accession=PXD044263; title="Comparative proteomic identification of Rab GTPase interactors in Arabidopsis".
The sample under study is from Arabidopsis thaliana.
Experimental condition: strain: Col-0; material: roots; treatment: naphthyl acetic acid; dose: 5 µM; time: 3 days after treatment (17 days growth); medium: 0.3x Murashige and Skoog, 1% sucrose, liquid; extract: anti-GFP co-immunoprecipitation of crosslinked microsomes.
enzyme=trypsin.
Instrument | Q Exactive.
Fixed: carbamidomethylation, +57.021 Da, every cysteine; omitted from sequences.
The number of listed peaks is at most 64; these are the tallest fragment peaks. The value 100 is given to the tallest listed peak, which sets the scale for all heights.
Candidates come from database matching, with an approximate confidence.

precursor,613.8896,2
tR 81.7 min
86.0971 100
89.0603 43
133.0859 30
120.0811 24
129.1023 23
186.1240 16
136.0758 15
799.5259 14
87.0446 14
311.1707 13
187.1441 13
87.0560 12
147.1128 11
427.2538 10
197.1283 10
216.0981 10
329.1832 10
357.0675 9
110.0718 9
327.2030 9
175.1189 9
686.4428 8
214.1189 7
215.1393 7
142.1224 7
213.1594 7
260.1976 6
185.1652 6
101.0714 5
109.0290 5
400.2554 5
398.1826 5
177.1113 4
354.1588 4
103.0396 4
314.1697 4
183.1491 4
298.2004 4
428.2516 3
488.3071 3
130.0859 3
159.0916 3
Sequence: LTNVIVVDILK 0.99
Elemental formula: C57H103N13O16 | Calculated monoisotopic mass: 1225.7646 Da | Precursor mass error: +0.1 ppm | Intensity explained: 52% | Backbone bonds with an ion: 7 of 10 | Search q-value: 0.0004 | Neutral mass: 1225.765 Da
Annotation:
* 86.10 = Imm-L/I
* 129.10 = y1-H2O
* 799.53 = y7
* 311.17 = b3-H2O
* 187.14 = a2
* 87.06 = Imm-N
* 147.11 = y1
* 427.25 = internal-IVVD
* 197.13 = b2-H2O
* 329.18 = b3
* 327.20 = internal-NVI
* 686.44 = y6
* 215.14 = b2
* 260.20 = y2
* 400.26 = a4
* 314.17 = internal-VVD
* 428.25 = b4
* 488.31 = y4
* 130.09 = y1-NH3